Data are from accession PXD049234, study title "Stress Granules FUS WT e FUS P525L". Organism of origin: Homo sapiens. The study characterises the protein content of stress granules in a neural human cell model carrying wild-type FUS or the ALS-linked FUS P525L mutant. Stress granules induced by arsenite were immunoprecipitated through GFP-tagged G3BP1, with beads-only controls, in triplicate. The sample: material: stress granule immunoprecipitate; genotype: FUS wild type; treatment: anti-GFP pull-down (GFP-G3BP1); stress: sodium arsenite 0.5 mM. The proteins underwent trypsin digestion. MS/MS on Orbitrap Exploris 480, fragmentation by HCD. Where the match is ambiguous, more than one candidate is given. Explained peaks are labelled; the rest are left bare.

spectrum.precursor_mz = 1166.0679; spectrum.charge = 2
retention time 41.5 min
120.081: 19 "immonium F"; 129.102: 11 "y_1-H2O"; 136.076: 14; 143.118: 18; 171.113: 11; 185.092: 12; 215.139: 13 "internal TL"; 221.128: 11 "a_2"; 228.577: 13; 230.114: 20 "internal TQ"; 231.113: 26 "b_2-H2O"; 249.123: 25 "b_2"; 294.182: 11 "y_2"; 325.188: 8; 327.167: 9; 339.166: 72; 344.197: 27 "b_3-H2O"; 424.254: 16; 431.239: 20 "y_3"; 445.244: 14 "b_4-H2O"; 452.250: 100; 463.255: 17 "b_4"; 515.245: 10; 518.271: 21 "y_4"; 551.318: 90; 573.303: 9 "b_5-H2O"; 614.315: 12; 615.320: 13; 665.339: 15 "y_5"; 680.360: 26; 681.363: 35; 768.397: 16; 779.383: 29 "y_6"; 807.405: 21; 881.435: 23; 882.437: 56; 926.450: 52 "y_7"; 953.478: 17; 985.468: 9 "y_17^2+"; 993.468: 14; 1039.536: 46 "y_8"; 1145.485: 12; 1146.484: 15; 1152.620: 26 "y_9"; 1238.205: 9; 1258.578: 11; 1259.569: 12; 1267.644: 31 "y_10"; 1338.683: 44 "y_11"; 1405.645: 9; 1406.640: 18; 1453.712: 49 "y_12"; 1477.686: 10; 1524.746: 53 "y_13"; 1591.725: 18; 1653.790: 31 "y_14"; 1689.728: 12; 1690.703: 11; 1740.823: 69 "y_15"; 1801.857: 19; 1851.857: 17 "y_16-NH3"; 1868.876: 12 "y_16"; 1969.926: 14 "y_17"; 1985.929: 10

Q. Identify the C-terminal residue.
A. Lysine (K).

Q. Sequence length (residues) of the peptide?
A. 20 residues in total.

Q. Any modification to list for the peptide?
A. Modifications to report: none.

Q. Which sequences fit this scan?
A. FTLTQSEADADILFNFSHFK - high, 99%

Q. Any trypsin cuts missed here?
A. None.

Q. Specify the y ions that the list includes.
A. y2, y3, y4, y5, y6, y7, y8, y9, y10, y11, y12, y13, y14, y15, y16 and y17.

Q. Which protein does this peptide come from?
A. Tubulin--tyrosine ligase-like protein 12 (TTLL12, Q14166), residues 323 to 342.

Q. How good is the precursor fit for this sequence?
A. Computed m/z 1166.0682, giving -0.3 ppm error.